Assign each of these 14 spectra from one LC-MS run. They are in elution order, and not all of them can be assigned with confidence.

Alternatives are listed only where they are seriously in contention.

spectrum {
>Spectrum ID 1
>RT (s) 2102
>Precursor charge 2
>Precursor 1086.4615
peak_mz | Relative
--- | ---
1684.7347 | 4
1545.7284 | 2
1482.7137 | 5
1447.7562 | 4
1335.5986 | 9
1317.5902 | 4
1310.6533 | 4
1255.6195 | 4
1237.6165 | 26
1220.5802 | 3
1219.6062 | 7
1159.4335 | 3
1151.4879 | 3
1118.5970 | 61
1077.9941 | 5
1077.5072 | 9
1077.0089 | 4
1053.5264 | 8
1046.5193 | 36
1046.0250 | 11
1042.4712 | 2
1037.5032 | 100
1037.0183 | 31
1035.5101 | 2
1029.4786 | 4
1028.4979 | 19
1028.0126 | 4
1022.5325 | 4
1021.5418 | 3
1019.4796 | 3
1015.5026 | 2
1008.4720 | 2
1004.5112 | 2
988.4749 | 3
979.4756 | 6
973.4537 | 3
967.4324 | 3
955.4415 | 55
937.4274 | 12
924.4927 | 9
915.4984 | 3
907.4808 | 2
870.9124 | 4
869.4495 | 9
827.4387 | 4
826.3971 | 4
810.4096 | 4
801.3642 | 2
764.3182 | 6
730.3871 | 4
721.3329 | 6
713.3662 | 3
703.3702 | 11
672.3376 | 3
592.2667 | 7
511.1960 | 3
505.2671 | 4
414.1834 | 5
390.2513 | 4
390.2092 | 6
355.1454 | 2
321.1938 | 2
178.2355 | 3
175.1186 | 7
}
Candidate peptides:
  MGPS(ph)SSPIPSPSPS(ph)PTDSKR - 35%
  MGPSSS(ph)PIPSPSPS(ph)PTDSKR - 30%
  MGPSS(ph)SPIPSPSPS(ph)PTDSKR - 20%
The peaks do not settle the modification site.
Peak annotations, taking the likeliest candidate: y(1) 175.1186; b(4)-H3PO4 355.1454; y(3) 390.2513; y(4) 505.2671; y(6) 703.3702; y(8)-H3PO4 869.4495; y(8) 967.4324; y(10)-H3PO4 1053.5264; y(10) 1151.4879; y(12)-H3PO4 1237.6165; y(12)-H2O 1317.5902; y(12) 1335.5986; y(14)-H3PO4 1447.7562; y(14) 1545.7284

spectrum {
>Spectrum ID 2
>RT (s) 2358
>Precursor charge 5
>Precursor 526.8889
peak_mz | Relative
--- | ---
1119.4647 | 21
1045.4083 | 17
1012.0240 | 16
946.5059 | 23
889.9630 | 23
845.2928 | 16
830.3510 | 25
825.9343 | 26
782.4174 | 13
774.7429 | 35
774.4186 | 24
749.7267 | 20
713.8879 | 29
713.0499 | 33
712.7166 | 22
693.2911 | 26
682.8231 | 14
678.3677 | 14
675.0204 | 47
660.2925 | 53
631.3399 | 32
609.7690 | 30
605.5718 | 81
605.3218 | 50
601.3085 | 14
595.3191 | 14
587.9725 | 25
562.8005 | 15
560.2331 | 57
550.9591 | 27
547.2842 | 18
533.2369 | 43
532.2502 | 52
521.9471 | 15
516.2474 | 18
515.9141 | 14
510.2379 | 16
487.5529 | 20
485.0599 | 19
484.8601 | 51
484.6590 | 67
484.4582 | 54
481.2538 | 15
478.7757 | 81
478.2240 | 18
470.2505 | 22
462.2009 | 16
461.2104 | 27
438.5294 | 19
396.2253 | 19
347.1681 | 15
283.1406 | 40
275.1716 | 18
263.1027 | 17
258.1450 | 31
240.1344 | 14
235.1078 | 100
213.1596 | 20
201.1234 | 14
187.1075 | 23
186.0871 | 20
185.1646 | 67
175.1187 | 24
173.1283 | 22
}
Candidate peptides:
  VLPGQIMLQSHASQRPSKPEVAEK - 90%
Peak annotations: a(2) 185.1646; b(2) 213.1596; y(2)-H2O 258.1450; int. PGQ 283.1406; int. LPGQ 396.2253; y(22)^5 484.4582; y(22)^5 isotope 484.6590; y(22)^5 2nd isotope 484.8601; y(22)^5 3rd isotope 485.0599; y(14)+++ 521.9471; y(15)+++ 550.9591; y(17)+++ 631.3399; y(18)+++ 675.0204; y(12)++ 678.3677; y(19)+++ 712.7166; y(19)+++ isotope 713.0499; y(13)++ 713.8879; y(14)++ 782.4174; y(15)++ 825.9343; y(16)++ 889.9630; y(17)++ 946.5059; y(18)++ 1012.0240

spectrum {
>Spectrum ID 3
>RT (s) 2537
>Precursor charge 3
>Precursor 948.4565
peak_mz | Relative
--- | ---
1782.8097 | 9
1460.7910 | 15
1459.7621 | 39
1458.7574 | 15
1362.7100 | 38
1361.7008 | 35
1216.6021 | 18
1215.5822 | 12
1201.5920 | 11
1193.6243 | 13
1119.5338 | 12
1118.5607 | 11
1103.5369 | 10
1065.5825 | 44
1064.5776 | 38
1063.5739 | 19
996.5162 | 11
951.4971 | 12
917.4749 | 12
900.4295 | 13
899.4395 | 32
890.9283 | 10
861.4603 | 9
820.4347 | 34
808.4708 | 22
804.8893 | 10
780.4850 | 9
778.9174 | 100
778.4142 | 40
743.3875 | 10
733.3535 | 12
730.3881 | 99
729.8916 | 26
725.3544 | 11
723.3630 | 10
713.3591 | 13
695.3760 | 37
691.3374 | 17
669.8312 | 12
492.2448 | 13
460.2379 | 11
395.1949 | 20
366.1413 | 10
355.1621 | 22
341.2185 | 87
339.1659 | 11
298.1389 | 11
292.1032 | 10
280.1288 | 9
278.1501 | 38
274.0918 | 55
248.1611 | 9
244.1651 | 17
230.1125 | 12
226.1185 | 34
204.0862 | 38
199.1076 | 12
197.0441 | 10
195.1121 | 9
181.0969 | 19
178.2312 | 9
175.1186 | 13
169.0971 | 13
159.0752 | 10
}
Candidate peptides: no peptide assigned

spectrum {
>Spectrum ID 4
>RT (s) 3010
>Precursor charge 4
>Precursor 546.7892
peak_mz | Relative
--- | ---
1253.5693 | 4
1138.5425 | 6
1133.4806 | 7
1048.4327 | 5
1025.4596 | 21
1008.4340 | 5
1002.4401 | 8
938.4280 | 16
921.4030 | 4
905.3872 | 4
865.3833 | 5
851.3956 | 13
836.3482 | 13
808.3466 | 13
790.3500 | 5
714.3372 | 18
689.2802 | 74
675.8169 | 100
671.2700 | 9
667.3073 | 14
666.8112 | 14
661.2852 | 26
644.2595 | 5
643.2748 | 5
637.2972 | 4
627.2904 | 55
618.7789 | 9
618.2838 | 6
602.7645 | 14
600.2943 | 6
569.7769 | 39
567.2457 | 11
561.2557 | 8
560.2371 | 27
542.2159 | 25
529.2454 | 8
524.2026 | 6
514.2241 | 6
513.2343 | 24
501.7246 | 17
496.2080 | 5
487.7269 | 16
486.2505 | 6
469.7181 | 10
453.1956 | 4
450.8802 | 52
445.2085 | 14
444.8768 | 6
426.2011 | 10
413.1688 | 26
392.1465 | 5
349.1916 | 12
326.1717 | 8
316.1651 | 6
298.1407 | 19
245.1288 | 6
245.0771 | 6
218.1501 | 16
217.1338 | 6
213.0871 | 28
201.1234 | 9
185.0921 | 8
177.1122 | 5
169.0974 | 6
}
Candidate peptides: no peptide assigned
Some peaks fit a peptide that may have been co-isolated: FPAEDEFPDLSSHNNHMAK [z=4] - y(2) 218.1501; b(2) 245.1288; b(3) 316.1651; y(3) 349.1916; b(4) 445.2085; y(4) 486.2505; b(5) 560.2371; y(5) 600.2943; b(6) 689.2802; y(6) 714.3372; b(7) 836.3482; y(7) 851.3956; y(8) 938.4280; y(9) 1025.4596; b(9) 1048.4327; y(10) 1138.5425; y(11) 1253.5693

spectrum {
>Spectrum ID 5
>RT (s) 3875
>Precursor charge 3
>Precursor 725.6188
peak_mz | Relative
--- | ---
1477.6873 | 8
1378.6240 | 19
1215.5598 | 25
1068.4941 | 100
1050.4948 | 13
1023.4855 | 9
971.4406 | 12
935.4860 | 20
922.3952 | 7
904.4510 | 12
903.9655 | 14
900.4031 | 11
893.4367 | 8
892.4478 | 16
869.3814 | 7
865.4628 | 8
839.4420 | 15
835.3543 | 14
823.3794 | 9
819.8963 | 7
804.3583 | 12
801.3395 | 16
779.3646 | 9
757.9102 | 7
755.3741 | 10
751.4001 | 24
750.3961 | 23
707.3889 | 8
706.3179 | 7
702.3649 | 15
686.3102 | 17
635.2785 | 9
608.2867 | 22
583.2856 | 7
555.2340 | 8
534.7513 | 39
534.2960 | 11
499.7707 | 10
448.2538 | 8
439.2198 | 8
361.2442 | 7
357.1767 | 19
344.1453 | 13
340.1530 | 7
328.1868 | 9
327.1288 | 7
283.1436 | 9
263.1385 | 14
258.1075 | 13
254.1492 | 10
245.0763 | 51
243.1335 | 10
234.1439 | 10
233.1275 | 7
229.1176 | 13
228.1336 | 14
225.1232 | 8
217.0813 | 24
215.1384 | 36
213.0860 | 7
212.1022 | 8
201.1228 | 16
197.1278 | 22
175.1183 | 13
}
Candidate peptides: none found
Some peaks fit a peptide that may have been co-isolated: DEVQEVVYFPAVDHDAESK [z=3] - y(2) 234.1439; b(2) 245.0763; b(3) 344.1453; y(6) 686.3102; y(7) 801.3395; y(8) 900.4031; y(9) 971.4406; y(10) 1068.4941; y(11) 1215.5598; y(12) 1378.6240; y(13) 1477.6873

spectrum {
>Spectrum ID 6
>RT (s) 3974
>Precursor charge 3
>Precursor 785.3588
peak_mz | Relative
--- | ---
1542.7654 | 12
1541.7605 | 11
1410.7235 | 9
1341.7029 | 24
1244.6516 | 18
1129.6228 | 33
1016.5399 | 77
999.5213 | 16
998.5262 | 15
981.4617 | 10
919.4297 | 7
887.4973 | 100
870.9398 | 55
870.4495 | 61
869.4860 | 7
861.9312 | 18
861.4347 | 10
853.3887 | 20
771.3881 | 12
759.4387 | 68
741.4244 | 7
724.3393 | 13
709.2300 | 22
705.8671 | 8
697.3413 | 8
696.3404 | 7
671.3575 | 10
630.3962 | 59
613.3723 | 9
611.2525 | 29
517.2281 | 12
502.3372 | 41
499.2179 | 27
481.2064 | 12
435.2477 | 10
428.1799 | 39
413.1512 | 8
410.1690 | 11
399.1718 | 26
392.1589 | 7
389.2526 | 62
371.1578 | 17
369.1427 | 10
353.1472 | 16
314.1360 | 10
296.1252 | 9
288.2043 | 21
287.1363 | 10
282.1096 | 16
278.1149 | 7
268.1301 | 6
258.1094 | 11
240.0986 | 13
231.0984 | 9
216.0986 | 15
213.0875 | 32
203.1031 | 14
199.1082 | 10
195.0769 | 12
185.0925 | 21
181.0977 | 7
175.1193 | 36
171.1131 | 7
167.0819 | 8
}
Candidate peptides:
  ETTGGAPTMS(ph)PDLEQEQLTIR - 99%
Peak annotations: int. PT-CO 171.1131; y(1) 175.1193; int. PT-H2O 181.0977; int. PT 199.1082; a(2) 203.1031; b(2)-H2O 213.0875; int. TGG 216.0986; b(2) 231.0984; int. EQ-H2O 240.0986; int. EQ 258.1094; int. TGGA 287.1363; y(2) 288.2043; b(3)-H2O 314.1360; b(4)-H2O 371.1578; y(3) 389.2526; b(5)-H2O 428.1799; y(7)-H2O++ 435.2477; b(6)-H2O 499.2179; y(4) 502.3372; b(6) 517.2281; y(5)-NH3 613.3723; y(5) 630.3962; y(11)++ 671.3575; y(12)-H3PO4++ 705.8671; int. PTMS(ph)PD 709.2300; y(6)-H2O 741.4244; y(6) 759.4387; y(13)-H3PO4++ 771.3881; y(7)-H2O 869.4860; y(7) 887.4973; y(15)++ 919.4297; y(8)-H2O 998.5262; y(8)-NH3 999.5213; y(8) 1016.5399; y(9) 1129.6228; y(10) 1244.6516; y(11) 1341.7029; y(12)-H3PO4 1410.7235; y(13)-H3PO4 1541.7605; y(13)-H3PO4 isotope 1542.7654

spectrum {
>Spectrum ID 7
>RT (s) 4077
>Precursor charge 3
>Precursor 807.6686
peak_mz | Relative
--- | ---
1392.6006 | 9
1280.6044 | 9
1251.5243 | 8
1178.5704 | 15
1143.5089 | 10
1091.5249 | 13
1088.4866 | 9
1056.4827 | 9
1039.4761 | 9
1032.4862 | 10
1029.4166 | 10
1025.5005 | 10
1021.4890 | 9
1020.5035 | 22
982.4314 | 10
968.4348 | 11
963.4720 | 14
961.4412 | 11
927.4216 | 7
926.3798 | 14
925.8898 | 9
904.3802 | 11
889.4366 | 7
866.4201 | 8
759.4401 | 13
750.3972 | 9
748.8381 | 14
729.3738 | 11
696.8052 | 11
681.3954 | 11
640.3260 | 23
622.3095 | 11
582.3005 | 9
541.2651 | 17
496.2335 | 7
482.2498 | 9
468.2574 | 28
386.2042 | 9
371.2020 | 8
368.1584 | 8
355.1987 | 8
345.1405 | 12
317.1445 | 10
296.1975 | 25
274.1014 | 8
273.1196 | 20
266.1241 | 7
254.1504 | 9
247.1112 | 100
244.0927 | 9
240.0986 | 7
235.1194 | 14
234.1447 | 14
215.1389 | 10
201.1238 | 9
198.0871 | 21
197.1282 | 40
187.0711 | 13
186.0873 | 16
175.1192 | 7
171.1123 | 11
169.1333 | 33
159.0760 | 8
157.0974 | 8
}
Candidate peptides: unassigned

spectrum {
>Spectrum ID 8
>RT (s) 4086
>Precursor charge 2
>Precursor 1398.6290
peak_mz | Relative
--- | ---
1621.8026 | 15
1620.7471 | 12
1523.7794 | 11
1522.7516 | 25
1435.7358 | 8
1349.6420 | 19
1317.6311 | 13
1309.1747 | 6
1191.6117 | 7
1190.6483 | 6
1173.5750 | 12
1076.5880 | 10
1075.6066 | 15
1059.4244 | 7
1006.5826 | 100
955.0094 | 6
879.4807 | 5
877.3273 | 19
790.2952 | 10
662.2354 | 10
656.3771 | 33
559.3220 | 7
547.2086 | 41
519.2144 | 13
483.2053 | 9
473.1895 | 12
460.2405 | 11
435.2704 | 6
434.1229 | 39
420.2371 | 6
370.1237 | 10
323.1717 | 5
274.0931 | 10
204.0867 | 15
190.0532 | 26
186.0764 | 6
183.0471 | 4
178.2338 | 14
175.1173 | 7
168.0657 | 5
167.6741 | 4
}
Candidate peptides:
  (ac)-M(ox)EDIDQSSLVSSSADS(ph)PPRPPPAFK - 99%
Peak annotations: b(1) 190.0532; b(3)-CH4SO 370.1237; b(3) 434.1229; int. EDID 473.1895; b(4)-CH4SO 483.2053; a(4) 519.2144; b(4) 547.2086; y(5) 559.3220; y(6) 656.3771; b(5) 662.2354; b(6) 790.2952; b(7) 877.3273; y(19)-H3PO4++ 955.0094; y(9) 1006.5826; b(9)-H2O 1059.4244; y(10)-H3PO4 1075.6066; y(10) 1173.5750; y(11)-H3PO4 1190.6483; p-H3PO4++ 1349.6420; y(14)-H3PO4 1435.7358; y(15)-H3PO4 1522.7516; y(15) 1620.7471

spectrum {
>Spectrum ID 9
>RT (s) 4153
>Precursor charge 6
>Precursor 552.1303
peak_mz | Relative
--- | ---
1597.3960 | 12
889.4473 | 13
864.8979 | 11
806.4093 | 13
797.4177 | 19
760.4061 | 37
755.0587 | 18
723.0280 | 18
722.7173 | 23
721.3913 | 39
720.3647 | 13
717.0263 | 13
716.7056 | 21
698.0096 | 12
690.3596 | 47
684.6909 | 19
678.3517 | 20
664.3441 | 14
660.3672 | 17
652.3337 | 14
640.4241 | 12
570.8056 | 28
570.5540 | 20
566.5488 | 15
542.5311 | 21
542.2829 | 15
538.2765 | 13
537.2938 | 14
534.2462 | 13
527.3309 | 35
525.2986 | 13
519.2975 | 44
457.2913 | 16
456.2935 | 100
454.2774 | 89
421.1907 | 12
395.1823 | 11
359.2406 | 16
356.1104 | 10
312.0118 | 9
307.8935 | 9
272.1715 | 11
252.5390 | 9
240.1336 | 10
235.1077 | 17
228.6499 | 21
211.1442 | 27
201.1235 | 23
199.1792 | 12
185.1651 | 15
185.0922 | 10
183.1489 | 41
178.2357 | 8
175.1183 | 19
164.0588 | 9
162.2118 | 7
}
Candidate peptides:
  LPPGKPGVGDVSRPFSPPIHSSS(ph)PPPIAPLAR - 20%
  LPPGKPGVGDVSRPFS(ph)PPIHSSSPPPIAPLAR - 20%
  LPPGKPGVGDVSRPFSPPIHSS(ph)SPPPIAPLAR - 10%
  LPPGKPGVGDVSRPFSPPIHS(ph)SSPPPIAPLAR - 10%
The peaks do not settle the modification site.
Peak annotations, taking the likeliest candidate: y(1) 175.1183; a(2) 183.1489; b(2) 211.1442; y(4)++ 228.6499; y(3) 359.2406; y(4) 456.2935; y(5) 527.3309; y(22)+++ 797.4177

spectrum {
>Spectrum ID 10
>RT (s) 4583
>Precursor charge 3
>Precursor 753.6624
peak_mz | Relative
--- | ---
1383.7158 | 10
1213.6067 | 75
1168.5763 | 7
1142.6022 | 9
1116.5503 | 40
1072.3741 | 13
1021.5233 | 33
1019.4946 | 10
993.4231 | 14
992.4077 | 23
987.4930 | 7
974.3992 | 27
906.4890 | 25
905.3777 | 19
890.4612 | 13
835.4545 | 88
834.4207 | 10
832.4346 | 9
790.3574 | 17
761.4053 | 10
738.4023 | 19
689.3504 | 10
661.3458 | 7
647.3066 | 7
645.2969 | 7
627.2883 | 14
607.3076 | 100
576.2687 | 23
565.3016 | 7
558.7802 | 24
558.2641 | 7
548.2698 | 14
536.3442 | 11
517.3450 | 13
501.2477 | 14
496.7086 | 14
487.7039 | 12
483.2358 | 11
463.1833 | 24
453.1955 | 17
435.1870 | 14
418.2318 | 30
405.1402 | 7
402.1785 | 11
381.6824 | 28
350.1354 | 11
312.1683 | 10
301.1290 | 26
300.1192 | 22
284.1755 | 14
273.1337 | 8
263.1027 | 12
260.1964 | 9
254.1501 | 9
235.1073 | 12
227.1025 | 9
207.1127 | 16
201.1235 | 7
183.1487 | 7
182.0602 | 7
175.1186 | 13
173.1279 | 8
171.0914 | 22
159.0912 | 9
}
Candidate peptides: none found

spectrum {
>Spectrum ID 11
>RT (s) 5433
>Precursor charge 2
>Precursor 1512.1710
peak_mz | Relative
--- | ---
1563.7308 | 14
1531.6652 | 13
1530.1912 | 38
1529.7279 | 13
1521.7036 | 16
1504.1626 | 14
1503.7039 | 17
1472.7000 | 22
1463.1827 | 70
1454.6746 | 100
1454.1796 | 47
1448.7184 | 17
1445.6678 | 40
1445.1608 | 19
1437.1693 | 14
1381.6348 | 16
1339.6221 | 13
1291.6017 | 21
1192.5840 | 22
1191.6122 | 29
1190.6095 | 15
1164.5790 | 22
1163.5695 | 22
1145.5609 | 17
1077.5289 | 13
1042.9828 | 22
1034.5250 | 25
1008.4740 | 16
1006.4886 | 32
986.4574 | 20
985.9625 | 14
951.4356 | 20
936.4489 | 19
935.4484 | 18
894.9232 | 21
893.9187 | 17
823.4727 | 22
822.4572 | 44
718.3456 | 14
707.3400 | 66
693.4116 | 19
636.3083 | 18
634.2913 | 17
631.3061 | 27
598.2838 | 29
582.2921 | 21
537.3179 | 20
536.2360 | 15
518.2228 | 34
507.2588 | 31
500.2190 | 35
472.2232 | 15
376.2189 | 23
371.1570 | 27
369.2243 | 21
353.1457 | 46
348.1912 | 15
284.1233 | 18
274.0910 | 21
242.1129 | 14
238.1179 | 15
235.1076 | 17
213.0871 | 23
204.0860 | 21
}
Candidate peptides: unknown

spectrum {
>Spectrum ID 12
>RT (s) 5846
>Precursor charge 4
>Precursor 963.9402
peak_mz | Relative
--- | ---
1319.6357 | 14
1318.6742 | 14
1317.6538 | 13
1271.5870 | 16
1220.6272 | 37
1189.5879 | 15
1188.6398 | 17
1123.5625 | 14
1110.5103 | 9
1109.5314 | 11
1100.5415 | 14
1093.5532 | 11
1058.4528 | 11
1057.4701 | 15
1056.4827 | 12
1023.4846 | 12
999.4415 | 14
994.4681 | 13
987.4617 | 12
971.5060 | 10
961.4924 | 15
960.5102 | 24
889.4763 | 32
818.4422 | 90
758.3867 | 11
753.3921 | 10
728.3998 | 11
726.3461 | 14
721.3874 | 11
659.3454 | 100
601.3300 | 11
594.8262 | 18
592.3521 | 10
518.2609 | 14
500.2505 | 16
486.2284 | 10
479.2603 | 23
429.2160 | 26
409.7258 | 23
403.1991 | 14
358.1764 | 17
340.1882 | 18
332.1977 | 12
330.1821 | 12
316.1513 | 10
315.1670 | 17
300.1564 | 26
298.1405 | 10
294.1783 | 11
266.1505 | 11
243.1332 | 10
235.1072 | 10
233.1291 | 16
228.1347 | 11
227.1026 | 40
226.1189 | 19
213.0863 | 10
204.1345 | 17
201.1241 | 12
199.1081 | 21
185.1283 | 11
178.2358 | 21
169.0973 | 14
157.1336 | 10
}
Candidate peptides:
  IADFGFS(ph)NEFTFGNKLDTFC(cam)GSPPYAAPELFQGK - 30%
  IADFGFSNEFTFGNKLDTFC(cam)GS(ph)PPYAAPELFQGK - 30%
  IADFGFSNEFT(ph)FGNKLDTFC(cam)GSPPYAAPELFQGK - 20%
  IADFGFSNEFTFGNKLDT(ph)FC(cam)GSPPYAAPELFQGK - 10%
The peaks do not settle the modification site.
Peak annotations, taking the likeliest candidate: a(2) 157.1336; int. AP 169.0973; b(2) 185.1283; int. PE-CO 199.1081; y(2) 204.1345; int. PE 227.1026; int. YA 235.1072; int. EL 243.1332; int. APE 298.1405; b(3) 300.1564; y(3)-NH3 315.1670; y(3) 332.1977; int. PEL 340.1882; int. PPY 358.1764; int. PYAA 403.1991; y(7)++ 409.7258; b(4)-H2O 429.2160; y(4) 479.2603; b(5)-H2O 486.2284; int. PPYAA 500.2505; int. ELFQ 518.2609; y(5) 592.3521; y(12)++ 659.3454; y(6) 721.3874; y(7) 818.4422; y(8) 889.4763; y(9) 960.5102; y(10) 1123.5625; y(11) 1220.6272

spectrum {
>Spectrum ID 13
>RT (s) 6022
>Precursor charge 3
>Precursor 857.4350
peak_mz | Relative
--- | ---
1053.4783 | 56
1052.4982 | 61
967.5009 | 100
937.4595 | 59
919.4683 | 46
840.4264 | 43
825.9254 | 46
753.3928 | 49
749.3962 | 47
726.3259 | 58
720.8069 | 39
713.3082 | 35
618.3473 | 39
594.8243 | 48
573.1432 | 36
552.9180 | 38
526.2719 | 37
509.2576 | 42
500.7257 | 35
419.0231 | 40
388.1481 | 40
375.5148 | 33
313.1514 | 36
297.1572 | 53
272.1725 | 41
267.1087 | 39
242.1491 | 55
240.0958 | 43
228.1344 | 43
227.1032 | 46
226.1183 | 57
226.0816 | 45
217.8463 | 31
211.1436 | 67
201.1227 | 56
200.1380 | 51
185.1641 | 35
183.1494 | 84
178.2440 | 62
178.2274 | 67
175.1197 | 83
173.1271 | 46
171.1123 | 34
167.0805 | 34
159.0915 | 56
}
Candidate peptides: unidentified

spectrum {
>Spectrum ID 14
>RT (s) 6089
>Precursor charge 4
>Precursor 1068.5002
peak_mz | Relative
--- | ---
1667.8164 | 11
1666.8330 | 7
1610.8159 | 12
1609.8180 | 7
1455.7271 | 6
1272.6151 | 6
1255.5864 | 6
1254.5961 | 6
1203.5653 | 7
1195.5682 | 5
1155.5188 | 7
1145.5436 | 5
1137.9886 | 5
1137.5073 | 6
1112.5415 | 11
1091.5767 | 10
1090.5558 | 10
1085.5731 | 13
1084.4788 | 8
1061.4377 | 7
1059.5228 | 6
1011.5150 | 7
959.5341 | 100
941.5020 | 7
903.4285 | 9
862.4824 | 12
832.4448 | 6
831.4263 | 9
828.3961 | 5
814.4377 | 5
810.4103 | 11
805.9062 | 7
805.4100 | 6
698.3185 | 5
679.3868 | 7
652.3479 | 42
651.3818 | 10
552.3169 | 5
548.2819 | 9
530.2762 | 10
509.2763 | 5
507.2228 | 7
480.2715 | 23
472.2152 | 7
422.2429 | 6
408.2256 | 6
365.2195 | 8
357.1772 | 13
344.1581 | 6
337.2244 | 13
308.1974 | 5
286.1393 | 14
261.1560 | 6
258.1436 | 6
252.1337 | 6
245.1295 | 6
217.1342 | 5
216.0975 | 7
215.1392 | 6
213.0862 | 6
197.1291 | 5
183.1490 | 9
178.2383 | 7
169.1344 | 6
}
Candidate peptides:
  SQQQKPEEEAVSS(ph)SQS(ph)PTATEIPGPLGSGLMPPLPFFNK - 15%
  SQQQKPEEEAVS(ph)SSQS(ph)PTATEIPGPLGSGLMPPLPFFNK - 15%
  SQQQKPEEEAVSSS(ph)QS(ph)PTATEIPGPLGSGLMPPLPFFNK - 15%
  SQQQKPEEEAVSSSQS(ph)PTATEIPGPLGS(ph)GLMPPLPFFNK - 10%
The peaks do not settle the modification site.
Peak annotations, taking the likeliest candidate: b(2) 216.0975; int. LM 245.1295; int. PGP 252.1337; int. AVS 258.1436; y(2) 261.1560; int. PPL 308.1974; b(3) 344.1581; int. IPGP 365.2195; y(3) 408.2256; int. PGPLG 422.2429; b(4) 472.2152; y(8)++ 480.2715; int. PPLPF 552.3169; y(5) 652.3479; y(7) 862.4824; y(8) 959.5341; b(9) 1084.4788; b(10)-H2O 1137.5073; b(10) 1155.5188; b(11) 1254.5961

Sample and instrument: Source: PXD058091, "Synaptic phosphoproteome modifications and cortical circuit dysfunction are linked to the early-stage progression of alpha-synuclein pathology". The sample was taken from Mus musculus. The sample: strain: C57; material: sensorimotor cortex homogenate; treatment: alpha-synuclein preformed fibrils; time: 3 months post-injection; extract: phosphopeptide enrichment (PolyMAC). The proteins were cleaved with trypsin. Instrument: Orbitrap Fusion Lumos; fragmentation: HCD.